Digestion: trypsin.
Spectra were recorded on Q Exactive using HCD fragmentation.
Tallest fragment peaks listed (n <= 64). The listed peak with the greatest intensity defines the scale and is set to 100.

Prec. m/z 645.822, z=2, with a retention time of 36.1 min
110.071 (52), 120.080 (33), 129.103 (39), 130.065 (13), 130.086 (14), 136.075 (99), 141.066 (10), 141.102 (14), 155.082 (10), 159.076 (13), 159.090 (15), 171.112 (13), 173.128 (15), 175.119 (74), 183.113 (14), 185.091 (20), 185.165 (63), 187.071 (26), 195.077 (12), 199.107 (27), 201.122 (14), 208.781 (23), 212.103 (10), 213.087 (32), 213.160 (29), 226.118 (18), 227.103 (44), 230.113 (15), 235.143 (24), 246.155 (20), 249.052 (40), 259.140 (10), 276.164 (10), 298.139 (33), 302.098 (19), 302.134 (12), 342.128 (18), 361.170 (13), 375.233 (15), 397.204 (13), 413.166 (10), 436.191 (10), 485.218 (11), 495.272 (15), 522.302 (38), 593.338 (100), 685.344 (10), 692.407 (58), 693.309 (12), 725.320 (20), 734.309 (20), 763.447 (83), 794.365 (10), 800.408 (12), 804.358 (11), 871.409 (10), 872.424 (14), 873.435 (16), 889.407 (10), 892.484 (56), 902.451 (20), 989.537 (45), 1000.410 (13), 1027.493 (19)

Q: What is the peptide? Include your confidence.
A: ADDPEAVAFVTR (firm)

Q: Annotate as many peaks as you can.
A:
593.338: y5+
763.447: y7+
175.119: y1+
692.407: y6+
892.484: y8+
989.537: y9+
522.302: y4+
120.080: F immonium
298.139: PEA internal
187.071: b2+
302.098: b3+
342.128: DPE internal
375.233: y3+
495.272: y9++
159.076: a2+
397.204: PEAV internal
276.164: y2+
413.166: DPEA internal
259.140: y2-NH3+

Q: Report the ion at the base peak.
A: What appears at m/z 593.338 is y5+, namely the last 5 residues (AFVTR), charge 1+.